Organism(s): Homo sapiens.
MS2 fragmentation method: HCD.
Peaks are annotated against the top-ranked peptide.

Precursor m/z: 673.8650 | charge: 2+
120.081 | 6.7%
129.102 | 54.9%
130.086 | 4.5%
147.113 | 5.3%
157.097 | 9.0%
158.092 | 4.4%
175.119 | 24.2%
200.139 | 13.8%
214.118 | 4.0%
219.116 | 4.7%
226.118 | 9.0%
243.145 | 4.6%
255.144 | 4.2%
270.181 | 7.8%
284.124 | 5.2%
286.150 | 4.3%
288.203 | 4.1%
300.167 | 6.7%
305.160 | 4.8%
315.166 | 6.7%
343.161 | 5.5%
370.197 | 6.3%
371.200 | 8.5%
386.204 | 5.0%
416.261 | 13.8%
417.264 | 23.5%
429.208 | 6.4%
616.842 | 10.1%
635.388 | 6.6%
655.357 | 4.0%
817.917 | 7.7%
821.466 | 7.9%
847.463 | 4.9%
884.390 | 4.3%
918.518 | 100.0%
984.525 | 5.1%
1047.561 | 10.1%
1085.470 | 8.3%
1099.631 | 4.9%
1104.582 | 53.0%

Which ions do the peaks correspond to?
{"120.081": "F immonium", "158.092": "y1-NH3", "175.119": "y1", "226.118": "b2-NH3", "243.145": "b2", "284.124": "internal GEP", "300.167": "b3", "315.166": "internal KGE", "429.208": "b4", "616.842": "y10^2", "635.388": "y5", "821.466": "y6", "918.518": "y7", "1047.561": "y8", "1104.582": "y9"}

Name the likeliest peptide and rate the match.
[+43.0058]-AKGEPWTFLVR
Confidence: 99%

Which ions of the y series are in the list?
y1, y5, y6, y7, y8, y9 and y10.

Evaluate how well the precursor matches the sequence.
Compared with the calculated m/z (673.8644), the error amounts to +0.9 ppm.